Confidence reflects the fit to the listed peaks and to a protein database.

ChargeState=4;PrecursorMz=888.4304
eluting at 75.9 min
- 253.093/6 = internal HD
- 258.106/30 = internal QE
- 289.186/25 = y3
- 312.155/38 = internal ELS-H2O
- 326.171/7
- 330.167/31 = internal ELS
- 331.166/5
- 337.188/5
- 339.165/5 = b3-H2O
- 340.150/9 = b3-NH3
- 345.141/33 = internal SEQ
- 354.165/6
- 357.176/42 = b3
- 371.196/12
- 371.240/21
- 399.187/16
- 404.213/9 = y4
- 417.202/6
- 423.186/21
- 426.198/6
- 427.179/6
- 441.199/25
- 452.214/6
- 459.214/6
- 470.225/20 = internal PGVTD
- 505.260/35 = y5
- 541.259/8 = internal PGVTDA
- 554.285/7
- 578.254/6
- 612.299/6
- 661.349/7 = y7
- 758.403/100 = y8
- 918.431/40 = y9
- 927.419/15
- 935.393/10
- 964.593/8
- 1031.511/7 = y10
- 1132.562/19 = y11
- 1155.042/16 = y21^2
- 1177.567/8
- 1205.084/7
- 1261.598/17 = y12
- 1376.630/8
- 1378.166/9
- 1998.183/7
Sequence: VQELSELSEQVLETLHDAMHETLC(+57.02)PGVTDAAK, probability 90%
Precursor error: -1.2 ppm
Bond coverage: 11 of 31
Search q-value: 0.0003
Organism: Homo sapiens

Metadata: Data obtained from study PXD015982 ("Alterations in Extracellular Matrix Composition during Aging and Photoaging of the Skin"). Organism(s): Homo sapiens. Sample conditions: material: skin, hip. The peptides result from digestion with trypsin. For these measurements the instrument was LTQ Orbitrap Velos.